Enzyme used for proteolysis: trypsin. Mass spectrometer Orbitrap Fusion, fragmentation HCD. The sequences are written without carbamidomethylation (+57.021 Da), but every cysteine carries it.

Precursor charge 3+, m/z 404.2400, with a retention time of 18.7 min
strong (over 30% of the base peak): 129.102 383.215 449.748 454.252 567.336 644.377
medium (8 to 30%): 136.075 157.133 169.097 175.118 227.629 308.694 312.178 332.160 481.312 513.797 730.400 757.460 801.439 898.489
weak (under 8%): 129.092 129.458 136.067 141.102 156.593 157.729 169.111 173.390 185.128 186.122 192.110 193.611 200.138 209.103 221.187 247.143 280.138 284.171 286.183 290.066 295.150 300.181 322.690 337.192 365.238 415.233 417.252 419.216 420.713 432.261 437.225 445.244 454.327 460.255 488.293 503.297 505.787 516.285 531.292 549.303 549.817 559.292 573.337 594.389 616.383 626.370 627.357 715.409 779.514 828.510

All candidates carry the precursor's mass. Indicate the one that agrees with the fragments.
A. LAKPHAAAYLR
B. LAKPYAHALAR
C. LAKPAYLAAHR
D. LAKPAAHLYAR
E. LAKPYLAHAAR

C, i.e. LAKPAYLAAHR. Matching b and y ions: 6 for A, 11 for B, 19 for C, 8 for D and 10 for E.

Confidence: 99%
Interpreted peaks: y_4 (454.252), b_6 (644.377), y_3 (383.215), y_8^2 (449.748), y_5 (567.336), y_8 (898.489), y_6 (730.400), y_1 (175.118), int. PAY (332.160), immonium Y (136.075), y_9^2 (513.797), y_2 (312.178), y_7 (801.439), int. PA (169.097), b_7 (757.460), a_2 (157.133), y_4^2 (227.629), b_5 (481.312), int. AK (200.138), int. KPAY (460.255), b_2 (185.128), int. PAYL (445.244), int. PA-CO (141.102), y_3^2 (192.110), y_4-NH3 (437.225), int. PAYLA (516.285), b_6^2 (322.690), y_5^2 (284.171), y_2-NH3 (295.150), b_6-H2O (626.370), a_6 (616.383), int. AH (209.103), int. AAH (280.138), y_2^2 (156.593)